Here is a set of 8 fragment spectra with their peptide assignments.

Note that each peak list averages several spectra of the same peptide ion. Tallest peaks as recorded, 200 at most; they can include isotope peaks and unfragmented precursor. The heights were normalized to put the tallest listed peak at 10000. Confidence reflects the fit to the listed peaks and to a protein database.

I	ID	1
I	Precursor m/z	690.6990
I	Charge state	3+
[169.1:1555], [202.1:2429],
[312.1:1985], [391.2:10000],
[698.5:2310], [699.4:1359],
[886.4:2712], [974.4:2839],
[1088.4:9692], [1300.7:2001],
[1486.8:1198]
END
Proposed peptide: LSNVAVDAVIDSTSIATTHR
Probability: 0.90
Other candidates: n/a
Explained peaks:
y2+ 312.1
y6+ 698.5
y8+ 886.4
y10+ 1088.4
y12+ 1300.7
y14+ 1486.8

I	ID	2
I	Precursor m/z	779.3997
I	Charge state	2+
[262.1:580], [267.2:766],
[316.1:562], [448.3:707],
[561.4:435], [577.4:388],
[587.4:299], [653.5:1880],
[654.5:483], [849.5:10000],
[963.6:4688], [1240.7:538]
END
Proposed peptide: NSVFFNPVQVHNR
Probability: 0.90
Other candidates: n/a
Explained peaks:
y5+ 653.5
y7+ 849.5
y8+ 963.6
b4+ 448.3
y10-NH3+ 1240.7
b5-H2O+ 577.4
y5+ M+1 654.5

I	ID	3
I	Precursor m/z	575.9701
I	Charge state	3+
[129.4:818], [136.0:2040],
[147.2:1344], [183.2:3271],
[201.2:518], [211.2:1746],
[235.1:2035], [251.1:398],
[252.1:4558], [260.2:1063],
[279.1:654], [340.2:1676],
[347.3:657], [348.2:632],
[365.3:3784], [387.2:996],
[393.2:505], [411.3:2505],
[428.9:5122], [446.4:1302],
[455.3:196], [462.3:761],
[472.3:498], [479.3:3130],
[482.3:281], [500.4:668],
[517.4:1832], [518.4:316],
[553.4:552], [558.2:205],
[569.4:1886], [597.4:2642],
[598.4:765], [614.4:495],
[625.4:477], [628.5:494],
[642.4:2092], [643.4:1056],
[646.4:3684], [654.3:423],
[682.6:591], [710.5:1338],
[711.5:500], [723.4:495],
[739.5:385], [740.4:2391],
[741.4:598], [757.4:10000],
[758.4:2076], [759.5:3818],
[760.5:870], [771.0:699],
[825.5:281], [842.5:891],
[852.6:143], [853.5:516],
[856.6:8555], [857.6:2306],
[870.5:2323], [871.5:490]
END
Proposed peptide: NHINYDIPLEAWIK
Probability: 0.99
Other candidates: n/a
Explained peaks:
y1+ 147.2
y2+ 260.2
y3+ 446.4
y4+ 517.4
y5+ 646.4
y6+ 759.5
y7+ 856.6
y7++ 428.9
b2+ 252.1
b3+ 365.3
b3++ 183.2
b4+ 479.3
b5+ 642.4
b6+ 757.4
b7+ 870.5
y4-NH3+ 500.4
y5-H2O+ 628.5
b2-NH3+ 235.1
b3-H2O+ 347.3
b4-NH3+ 462.3
b5-NH3+ 625.4
b6-H2O+ 739.5
b6-NH3+ 740.4
b7-H2O+ 852.6
b7-NH3+ 853.5
a5+ 614.4
y4+ M+1 518.4
b5+ M+1 643.4
b6+ M+1 758.4
y6+ M+1 760.5
y7+ M+1 857.6
b7+ M+1 871.5

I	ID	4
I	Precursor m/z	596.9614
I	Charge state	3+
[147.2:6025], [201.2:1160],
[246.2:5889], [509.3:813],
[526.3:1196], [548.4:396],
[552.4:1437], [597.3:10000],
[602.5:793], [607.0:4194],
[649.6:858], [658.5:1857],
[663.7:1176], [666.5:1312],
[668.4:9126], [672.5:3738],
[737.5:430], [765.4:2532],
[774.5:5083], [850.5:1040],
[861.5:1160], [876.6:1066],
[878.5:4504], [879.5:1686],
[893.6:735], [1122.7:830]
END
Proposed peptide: (+42.01)-MENHNPLHSQIAEVK
Probability: 0.99
Other candidates: n/a
Explained peaks:
y1+ 147.2
y2+ 246.2
y7+ 774.5
b5+ 668.4
b6+ 765.4
b7+ 878.5
b11++ 672.5
b14+++ 548.4
y8-H2O+ 893.6
b7-NH3+ 861.5
b10-H2O++ 607.0
b11-H2O++ 663.7
a4+ 526.3
a6+ 737.5
a7+ 850.5
b7+ M+1 879.5

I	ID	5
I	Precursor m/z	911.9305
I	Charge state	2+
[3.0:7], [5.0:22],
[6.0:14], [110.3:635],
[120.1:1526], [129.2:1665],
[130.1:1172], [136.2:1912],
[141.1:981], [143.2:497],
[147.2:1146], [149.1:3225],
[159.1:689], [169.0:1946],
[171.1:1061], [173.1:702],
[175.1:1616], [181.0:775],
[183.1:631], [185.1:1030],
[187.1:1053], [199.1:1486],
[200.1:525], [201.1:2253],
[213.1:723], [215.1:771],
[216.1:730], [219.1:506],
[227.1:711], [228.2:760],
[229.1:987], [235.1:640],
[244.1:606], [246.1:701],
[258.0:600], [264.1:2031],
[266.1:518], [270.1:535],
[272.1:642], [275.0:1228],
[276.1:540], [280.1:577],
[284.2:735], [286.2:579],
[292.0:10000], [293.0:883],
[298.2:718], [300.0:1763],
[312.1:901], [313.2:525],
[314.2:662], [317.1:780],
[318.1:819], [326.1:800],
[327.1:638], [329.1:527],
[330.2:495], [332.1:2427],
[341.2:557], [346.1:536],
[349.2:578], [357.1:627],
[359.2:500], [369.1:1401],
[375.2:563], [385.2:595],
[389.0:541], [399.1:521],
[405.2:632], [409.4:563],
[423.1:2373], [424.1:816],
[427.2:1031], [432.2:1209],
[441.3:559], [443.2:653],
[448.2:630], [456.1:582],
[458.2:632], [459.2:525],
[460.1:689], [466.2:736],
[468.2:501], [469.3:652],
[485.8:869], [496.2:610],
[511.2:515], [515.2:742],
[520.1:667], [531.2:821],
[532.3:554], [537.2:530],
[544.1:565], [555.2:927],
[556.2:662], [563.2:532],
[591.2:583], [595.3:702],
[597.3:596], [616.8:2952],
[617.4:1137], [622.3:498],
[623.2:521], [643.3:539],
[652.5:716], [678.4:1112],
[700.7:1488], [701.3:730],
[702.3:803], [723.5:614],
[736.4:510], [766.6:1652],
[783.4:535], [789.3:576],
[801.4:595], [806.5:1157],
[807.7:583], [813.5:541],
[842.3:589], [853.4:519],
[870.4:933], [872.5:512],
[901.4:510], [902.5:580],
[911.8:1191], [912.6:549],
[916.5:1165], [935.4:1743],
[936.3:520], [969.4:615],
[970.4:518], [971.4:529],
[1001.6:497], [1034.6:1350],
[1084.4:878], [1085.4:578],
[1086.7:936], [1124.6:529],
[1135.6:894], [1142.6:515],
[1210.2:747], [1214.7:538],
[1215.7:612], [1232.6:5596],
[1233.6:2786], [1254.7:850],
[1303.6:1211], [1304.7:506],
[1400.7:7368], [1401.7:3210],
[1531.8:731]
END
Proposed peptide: MC(+57.02)MPAPTVEQFVDAVK
Probability: 0.99
Other candidates: n/a
Explained peaks:
y1+ 147.2
y2+ 246.1
y3+ 317.1
y4+ 432.2
y5+ 531.2
y6+ 678.4
y7+ 806.5
y8+ 935.4
y9+ 1034.6
y10+ 1135.6
y11+ 1232.6
y11++ 616.8
y12+ 1303.6
y13+ 1400.7
y14+ 1531.8
y14++ 766.6
b2+ 292.0
b3+ 423.1
b4+ 520.1
b5+ 591.2
b7+ 789.3
y1-H2O+ 129.2
y2-H2O+ 228.2
y2-NH3+ 229.1
b2-NH3+ 275.0
b8-H2O+ 870.4
a2+ 264.1
a5+ 563.2
imm. F 120.1
b3+ M+1 424.1
y7+ M+1 807.7
y8+ M+1 936.3
y11+ M+1 1233.6
y12+ M+1 1304.7
y13+ M+1 1401.7

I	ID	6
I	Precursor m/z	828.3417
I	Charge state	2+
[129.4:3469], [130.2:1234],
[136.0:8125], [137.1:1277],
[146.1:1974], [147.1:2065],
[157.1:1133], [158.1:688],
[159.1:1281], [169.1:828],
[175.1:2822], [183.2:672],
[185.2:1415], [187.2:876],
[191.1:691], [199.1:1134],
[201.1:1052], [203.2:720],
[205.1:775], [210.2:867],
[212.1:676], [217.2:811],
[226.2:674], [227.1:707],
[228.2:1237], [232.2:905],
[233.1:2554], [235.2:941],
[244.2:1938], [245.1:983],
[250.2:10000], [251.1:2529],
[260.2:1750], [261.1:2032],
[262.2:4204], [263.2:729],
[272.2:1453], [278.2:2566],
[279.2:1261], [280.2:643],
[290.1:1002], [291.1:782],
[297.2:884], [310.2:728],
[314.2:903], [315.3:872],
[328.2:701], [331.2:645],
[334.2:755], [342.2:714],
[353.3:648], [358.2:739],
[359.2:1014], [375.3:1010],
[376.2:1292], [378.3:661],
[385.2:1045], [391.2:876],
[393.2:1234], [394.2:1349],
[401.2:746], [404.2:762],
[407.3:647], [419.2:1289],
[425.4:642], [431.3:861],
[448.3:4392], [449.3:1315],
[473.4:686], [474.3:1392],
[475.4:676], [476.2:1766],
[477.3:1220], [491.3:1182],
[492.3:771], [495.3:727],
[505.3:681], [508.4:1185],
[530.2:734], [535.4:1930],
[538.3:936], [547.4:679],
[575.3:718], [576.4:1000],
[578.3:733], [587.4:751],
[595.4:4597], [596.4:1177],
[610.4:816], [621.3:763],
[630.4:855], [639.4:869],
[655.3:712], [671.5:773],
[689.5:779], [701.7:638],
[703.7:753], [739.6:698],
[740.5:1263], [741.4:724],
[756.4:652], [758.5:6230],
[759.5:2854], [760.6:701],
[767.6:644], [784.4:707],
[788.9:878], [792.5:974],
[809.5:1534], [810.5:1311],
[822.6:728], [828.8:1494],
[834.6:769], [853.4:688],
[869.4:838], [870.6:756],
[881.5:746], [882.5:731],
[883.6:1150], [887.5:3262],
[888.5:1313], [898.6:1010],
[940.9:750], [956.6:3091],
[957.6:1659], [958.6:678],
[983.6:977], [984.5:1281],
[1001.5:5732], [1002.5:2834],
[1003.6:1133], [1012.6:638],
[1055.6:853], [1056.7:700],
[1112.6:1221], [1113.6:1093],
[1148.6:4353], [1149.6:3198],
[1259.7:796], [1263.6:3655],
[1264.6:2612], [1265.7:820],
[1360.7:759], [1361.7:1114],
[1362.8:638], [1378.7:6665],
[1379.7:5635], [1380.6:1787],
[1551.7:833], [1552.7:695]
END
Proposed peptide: NYDDFNEYFWSR
Probability: 0.99
Other candidates: n/a
Explained peaks:
y1+ 175.1
y2+ 262.2
y3+ 448.3
y4+ 595.4
y5+ 758.5
y6+ 887.5
y7+ 1001.5
y8+ 1148.6
y9+ 1263.6
y10+ 1378.7
b2+ 278.2
b3+ 393.2
b4+ 508.4
b5+ 655.3
y1-H2O+ 157.1
y2-H2O+ 244.2
y3-NH3+ 431.3
y4-NH3+ 578.3
y5-H2O+ 740.5
y6-H2O+ 869.4
y7-NH3+ 984.5
y10-H2O+ 1360.7
b2-H2O+ 260.2
b2-NH3+ 261.1
b3-H2O+ 375.3
b3-NH3+ 376.2
b4-NH3+ 491.3
a2+ 250.2
imm. Y 136.0
imm. W 159.1
y3+ M+1 449.3
y4+ M+1 596.4
y5+ M+1 759.5
y6+ M+1 888.5
y7+ M+1 1002.5
y8+ M+1 1149.6
y9+ M+1 1264.6
y10+ M+1 1379.7

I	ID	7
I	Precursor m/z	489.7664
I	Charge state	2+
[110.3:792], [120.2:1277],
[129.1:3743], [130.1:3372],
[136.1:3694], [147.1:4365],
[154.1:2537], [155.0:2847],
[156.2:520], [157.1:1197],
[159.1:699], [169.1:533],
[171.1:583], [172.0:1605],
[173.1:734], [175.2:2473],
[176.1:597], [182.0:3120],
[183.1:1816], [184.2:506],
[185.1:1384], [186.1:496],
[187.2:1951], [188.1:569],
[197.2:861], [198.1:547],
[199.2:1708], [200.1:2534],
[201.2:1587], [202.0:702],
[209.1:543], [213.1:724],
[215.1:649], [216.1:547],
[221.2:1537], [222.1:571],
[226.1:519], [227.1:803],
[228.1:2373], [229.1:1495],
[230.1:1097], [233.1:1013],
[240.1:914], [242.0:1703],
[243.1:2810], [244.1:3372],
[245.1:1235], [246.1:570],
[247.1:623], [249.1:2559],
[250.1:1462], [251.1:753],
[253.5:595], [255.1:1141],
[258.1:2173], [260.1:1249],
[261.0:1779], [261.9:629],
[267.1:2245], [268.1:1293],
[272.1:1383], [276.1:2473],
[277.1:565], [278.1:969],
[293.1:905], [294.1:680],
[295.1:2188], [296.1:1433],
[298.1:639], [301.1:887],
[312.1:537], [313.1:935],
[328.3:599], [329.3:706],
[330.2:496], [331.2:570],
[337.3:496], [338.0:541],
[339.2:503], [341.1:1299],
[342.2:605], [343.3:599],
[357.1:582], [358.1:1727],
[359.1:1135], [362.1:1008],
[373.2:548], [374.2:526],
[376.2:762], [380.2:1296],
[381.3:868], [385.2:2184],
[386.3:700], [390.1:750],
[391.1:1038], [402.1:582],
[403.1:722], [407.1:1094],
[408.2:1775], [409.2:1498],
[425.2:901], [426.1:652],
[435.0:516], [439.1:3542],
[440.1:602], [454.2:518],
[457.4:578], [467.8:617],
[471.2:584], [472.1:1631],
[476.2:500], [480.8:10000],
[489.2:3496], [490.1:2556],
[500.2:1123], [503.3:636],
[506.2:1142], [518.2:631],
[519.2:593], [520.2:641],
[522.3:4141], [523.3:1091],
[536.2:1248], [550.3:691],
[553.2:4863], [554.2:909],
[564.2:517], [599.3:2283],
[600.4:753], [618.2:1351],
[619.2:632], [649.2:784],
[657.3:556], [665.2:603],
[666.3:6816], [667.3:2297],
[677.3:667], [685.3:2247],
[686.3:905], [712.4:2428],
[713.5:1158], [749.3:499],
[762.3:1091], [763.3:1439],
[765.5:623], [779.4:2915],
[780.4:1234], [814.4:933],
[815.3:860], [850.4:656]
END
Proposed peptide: QAILNYEK
Probability: 0.99
Other candidates: n/a
Explained peaks:
y1+ 147.1
y2+ 276.1
y3+ 439.1
y4+ 553.2
y5+ 666.3
y6+ 779.4
y7+ 850.4
b2+ 200.1
b3+ 313.1
y1-H2O+ 129.1
y2-H2O+ 258.1
y4-NH3+ 536.2
y5-NH3+ 649.2
y6-NH3+ 762.3
b2-H2O+ 182.0
b3-H2O+ 295.1
b4-H2O+ 408.2
b5-H2O+ 522.3
b6-H2O+ 685.3
b7-H2O+ 814.4
a2+ 172.0
precursor-H2O++ 480.8
imm. Y 136.1
y3+ M+1 440.1
y4+ M+1 554.2
y5+ M+1 667.3
y6+ M+1 780.4

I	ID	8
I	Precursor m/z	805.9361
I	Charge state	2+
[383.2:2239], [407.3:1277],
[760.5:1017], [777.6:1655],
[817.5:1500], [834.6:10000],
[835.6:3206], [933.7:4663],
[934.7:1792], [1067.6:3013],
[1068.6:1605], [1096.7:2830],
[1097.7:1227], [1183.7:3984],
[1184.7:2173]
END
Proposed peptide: QEGLSYVGLHVPVGR
Probability: 0.90
Other candidates: n/a
Explained peaks:
y7+ 777.6
y8+ 834.6
y9+ 933.7
y10+ 1096.7
y11+ 1183.7
b7-NH3+ 760.5
b8-NH3+ 817.5
b10-NH3+ 1067.6
y8+ M+1 835.6
y9+ M+1 934.7
b10-NH3+ M+1 1068.6
y10+ M+1 1097.7
y11+ M+1 1184.7

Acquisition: In terms of species, the sample is from Zea mays. Tandem mass spectra were obtained by HCD. The fragment scans are low resolution (about ±0.5 m/z).